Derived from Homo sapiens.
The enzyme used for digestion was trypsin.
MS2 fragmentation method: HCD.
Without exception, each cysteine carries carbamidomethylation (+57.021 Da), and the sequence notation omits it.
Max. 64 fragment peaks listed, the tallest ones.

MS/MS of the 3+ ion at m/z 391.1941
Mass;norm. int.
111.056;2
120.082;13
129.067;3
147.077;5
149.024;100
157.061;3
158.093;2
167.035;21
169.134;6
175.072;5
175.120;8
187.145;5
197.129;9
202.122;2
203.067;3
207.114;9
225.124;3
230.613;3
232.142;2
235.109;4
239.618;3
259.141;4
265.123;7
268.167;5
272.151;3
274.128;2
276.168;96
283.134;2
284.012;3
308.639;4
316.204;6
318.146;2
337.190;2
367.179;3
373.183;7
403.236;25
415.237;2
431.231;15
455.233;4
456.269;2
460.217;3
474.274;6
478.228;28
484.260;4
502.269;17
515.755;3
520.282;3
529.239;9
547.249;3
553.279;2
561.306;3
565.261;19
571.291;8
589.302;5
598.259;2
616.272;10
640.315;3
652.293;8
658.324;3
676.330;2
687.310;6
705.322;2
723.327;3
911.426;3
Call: SFTLASSSDTR (0.99)
Modifications: none
Elemental formula: C48H78N14O20
Error: +7.5 ppm
Backbone bonds with an ion: 7 of 10
Source protein: Chitotriosidase-1 (CHIT1, Q13231)
Order taken from the database: S1-F2, T3-L4, S8-D9
Interpreted peaks: y1 +R 175.12, y2 +T 276.17, y4 +SD 478.23, y4++ 239.62, y5 +S 565.26, y5++ 283.13, y6 +S 652.29, y7 +A 723.33, b2 +SF 235.11, b5 +TLA 520.28, y1-NH3 158.09, y2-NH3 259.14, y3-H2O 373.18, y4-H2O 460.22, y4-H2O++ 230.61, y5-H2O 547.25, y5-H2O++ 274.13, y7-H2O 705.32, b3-H2O 318.15, b4-H2O 431.23, b5-H2O 502.27, b6-H2O 589.30, b7-H2O 676.33, a2 207.11, internal SS-CO 147.08, internal SS-H2O 157.06, internal SS 175.07, internal SD 203.07, immonium F 120.08